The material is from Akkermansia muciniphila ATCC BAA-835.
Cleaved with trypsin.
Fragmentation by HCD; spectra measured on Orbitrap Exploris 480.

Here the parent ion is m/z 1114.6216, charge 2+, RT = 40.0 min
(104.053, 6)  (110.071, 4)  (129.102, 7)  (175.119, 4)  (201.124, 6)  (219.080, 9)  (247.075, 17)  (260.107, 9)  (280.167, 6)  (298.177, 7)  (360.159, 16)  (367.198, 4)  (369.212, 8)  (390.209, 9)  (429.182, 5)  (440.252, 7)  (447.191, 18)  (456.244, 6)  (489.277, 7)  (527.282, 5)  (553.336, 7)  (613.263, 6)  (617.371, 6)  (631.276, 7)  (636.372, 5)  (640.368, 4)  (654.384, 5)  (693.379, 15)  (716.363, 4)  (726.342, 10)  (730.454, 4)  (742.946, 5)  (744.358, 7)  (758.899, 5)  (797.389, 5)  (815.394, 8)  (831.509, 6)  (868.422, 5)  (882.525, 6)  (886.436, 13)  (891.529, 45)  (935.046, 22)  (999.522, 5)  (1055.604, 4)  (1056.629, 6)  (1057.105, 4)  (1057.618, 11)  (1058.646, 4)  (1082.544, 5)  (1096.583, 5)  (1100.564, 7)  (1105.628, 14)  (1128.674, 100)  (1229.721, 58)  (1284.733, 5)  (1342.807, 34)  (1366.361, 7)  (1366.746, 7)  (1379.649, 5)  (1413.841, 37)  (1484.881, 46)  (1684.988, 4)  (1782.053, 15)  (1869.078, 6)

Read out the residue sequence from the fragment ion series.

Neutral mass 2227.229 Da (precursor m/z 1114.6216, 2+).

The y ladder begins at 19.018 (water plus a proton) and is read from the C-terminus:
y1 175.119: +156.101 = R
y3 390.209: +215.090 = possibly N + T, or Q + S (order not shown)
y4 489.277: +99.068 = V
y5 617.371: +128.094 = K
y6 730.454: +113.083 = L/I
y7 831.509: +101.055 = T
y? 1128.674: +297.165 = an unread stretch
y? 1229.721: +101.047 = T
y? 1342.807: +113.086 = L/I
y? 1413.841: +71.034 = A
y? 1484.881: +71.040 = A
y? 1684.988: +200.107 = possibly L/I + S, or T + V (order not shown)
y? 1782.053: +97.065 = P
y? 1869.078: +87.025 = S
Spacing between the final y ion and MH+: 359.16 = an unread stretch

Start at 1.007 (a proton) and follow the b series from the N-terminus:
b2 247.075: +246.068 = possibly D + M (order not shown)
b3 360.159: +113.084 = L/I
b4 447.191: +87.032 = S
b6 631.276: +184.085 = possibly P + S (order not shown)
b7 744.358: +113.082 = L/I
b8 815.394: +71.036 = A
b9 886.436: +71.042 = A
b10 999.522: +113.086 = L/I
b11 1100.564: +101.042 = T

b 631.276 plus y 1684.988 differs from the neutral mass plus two protons by 87.02 = S

What the steps support is [246.068]LSPSLAALT[297.165]TLKV[215.090]R; they leave the rest open. Any L could be I.

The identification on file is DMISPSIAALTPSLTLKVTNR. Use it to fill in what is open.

DM weighs 246.067, for the gap of 246.068.
PSL weighs 297.169, for the gap of 297.165.
TN weighs 215.091, for the gap of 215.090.
Calculated mass 2227.225 Da; observed 2227.229 Da.

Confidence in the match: 0.99
Fragment assignments:
ion	m/z
imm M	104.053
y1	175.119
int IS	201.124
a2	219.080
b2	247.075
int ISP-H2O	280.167
int ISP	298.177
b3	360.159
int PSIA	369.212
y3	390.209
b4-H2O	429.182
int PSIAA	440.252
b4	447.191
y4	489.277
int PSIAAL	553.336
b6-H2O	613.263
y5	617.371
b6	631.276
a7	716.363
b7-H2O	726.342
y6	730.454
y14²⁺	742.946
b7	744.358
b8-H2O	797.389
b8	815.394
y7	831.509
b9-H2O	868.422
y17-H2O²⁺	882.525
b9	886.436
y17²⁺	891.529
y18²⁺	935.046
b10	999.522
y20²⁺	1057.105
b11-H2O	1082.544
b11	1100.564
y10	1128.674
y11	1229.721
y12	1342.807
y13	1413.841
y14	1484.881
y16	1684.988
y17	1782.053
y18	1869.078